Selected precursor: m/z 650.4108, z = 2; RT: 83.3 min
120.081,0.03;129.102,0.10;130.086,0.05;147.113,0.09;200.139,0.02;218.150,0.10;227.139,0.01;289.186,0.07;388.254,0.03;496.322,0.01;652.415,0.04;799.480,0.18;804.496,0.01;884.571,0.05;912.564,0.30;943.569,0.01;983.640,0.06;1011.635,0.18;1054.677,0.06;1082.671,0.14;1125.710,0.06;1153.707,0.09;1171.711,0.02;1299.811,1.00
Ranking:
* (+42.01)-ALLRGVFIVAAK - 99%
Modifications: acetylation on the N-terminus; Chemical formula: C62H106N16O14; Calculated mass: 1298.8074 Da; Mass error: -0.3 ppm; Backbone bonds with an ion: 8 of 11; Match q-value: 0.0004; From protein: 3-ketoacyl-CoA thiolase, mitochondrial (Acaa2, Q8BWT1); Protein's organism: Mus musculus
Assignments:
120.081,0.03 "Imm-F";129.102,0.10 "y1-H2O";130.086,0.05 "y1-NH3";147.113,0.09 "y1";200.139,0.02 "y2-H2O";218.150,0.10 "y2";227.139,0.01 "b2";289.186,0.07 "y3";388.254,0.03 "y4";496.322,0.01 "b4";652.415,0.04 "b6";799.480,0.18 "b7";804.496,0.01 "y8";884.571,0.05 "a8";912.564,0.30 "b8";943.569,0.01 "y9-NH3";983.640,0.06 "a9";1011.635,0.18 "b9";1054.677,0.06 "a10";1082.671,0.14 "b10";1125.710,0.06 "a11";1153.707,0.09 "b11";1171.711,0.02 "?";1299.811,1.00 "prec"

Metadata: Species sampled: Mus musculus. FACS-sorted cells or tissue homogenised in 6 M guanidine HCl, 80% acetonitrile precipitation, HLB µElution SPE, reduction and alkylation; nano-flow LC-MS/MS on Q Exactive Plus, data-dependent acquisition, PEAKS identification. The samples were not digested with a protease.